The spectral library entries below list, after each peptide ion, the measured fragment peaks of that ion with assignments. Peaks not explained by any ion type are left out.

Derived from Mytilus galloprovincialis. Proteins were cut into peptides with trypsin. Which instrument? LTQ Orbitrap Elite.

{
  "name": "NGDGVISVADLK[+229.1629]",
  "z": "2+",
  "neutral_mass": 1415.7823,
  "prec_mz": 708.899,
  "peakList": [[172.072,25,"b2"],[230.170,45,"cleaved tag"],[287.099,19,"b3"],[327.095,19,"b4-NH3"],[344.120,58,"b4"],[376.276,48,"y1"],[426.162,18,"b5-NH3"],[489.361,84,"y2"],[604.388,47,"y3"],[675.423,100,"y4"],[774.494,15,"y5"],[861.525,97,"y6"],[974.609,71,"y7"]]
}
Estimated confidence: high, 99%

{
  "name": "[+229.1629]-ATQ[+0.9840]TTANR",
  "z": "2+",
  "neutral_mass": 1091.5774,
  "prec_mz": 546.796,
  "peakList": [[158.092,19,"y1-NH3"],[175.119,98,"y1"],[230.170,100,"cleaved tag"],[272.135,24,"y2-NH3"],[273.211,17,"a1"],[301.207,22,"b1"],[402.254,21,"b2"],[531.296,50,"b3"],[562.293,40,"y5"],[614.333,25,"b4-H2O"],[632.344,52,"b4"],[705.398,20,"a5"],[715.383,26,"b5-H2O"],[733.393,60,"b5"],[792.383,47,"y7"],[804.430,34,"b6"],[1092.581,20,"parent"]]
}
Estimated confidence: high, 99%

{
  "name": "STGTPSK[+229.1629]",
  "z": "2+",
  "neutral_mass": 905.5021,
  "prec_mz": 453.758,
  "peakList": [[159.077,9,"TG internal"],[161.092,19,"a2"],[171.076,19,"b2-H2O"],[189.087,17,"b2"],[228.098,23,"b3-H2O"],[230.170,18,"cleaved tag"],[242.114,2,"TGT-H2O internal"],[246.109,4,"b3"],[260.124,2,"TGT internal"],[376.275,29,"y1"],[463.307,52,"y2"],[542.348,3,"y3-H2O"],[560.360,100,"y3"],[643.393,2,"y4-H2O"],[661.409,4,"y4"],[700.417,4,"y5-H2O"],[718.428,13,"y5"]]
}
Estimated confidence: high, 99%

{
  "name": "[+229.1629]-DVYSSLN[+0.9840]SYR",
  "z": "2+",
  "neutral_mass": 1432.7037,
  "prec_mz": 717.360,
  "peakList": [[136.076,45,"imm. Y"],[158.093,13,"y1-NH3"],[175.119,30,"y1"],[230.170,58,"cleaved tag"],[321.157,11,"y2-NH3"],[345.197,43,"b1"],[416.272,15,"a2"],[425.214,100,"y3"],[444.267,13,"b2"],[523.216,9,"y4-NH3"],[540.241,25,"y4"],[607.331,20,"b3"],[694.363,22,"b4"],[763.382,13,"b5-H2O"],[781.396,26,"b5"],[894.478,7,"b6"],[1009.507,28,"b7"],[1078.522,9,"b8-H2O"],[1089.516,21,"y9"]]
}
Estimated confidence: high, 99%